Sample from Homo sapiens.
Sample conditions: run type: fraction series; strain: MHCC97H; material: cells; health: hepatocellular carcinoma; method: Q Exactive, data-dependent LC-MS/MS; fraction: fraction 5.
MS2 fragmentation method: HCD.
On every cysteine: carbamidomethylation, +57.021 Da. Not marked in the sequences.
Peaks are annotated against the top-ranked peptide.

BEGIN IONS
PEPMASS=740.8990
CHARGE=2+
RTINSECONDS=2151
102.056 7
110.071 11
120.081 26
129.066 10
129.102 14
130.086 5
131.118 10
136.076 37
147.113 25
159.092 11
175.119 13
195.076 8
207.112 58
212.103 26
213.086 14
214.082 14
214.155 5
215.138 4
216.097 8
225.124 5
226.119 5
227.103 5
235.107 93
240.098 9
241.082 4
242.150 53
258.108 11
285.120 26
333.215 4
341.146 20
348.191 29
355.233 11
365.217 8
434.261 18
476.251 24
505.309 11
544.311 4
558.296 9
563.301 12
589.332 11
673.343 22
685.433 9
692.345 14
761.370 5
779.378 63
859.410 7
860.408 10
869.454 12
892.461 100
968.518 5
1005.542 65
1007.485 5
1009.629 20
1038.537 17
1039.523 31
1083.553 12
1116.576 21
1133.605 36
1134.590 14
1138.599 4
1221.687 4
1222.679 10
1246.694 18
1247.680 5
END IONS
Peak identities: 147.11 is y1 +K, 333.22 is y3 +SV, 434.26 is y4 +T, 563.30 is y5 +E, 692.35 is y6 +E, 779.38 is y7 +S, 892.46 is y8 +L, 1005.54 is y9 +I, 1133.61 is y10 +Q, 1246.69 is y11 +L, 235.11 is b2 +AY, 348.19 is b3 +L, 476.25 is b4 +Q, 589.33 is b5 +I, 129.10 is y1-H2O, 130.09 is y1-NH3, 761.37 is y7-H2O, 1116.58 is y10-NH3, 558.30 is y10-H2O²⁺, 207.11 is a2, 214.16 is internal LQ-CO, 242.15 is internal LQ, 355.23 is internal LQI, 102.06 is imm. E, 136.08 is imm. Y
Peptide: AYLQILSEETSVK (secure)
Modified residues: none
Elemental formula: C66H109N15O23
Intensity explained: 62%
Source protein: Interferon-induced, double-stranded RNA-activated protein kinase (EIF2AK2, P19525)
Species: Homo sapiens
Order taken from the database: A1-Y2, S11-V12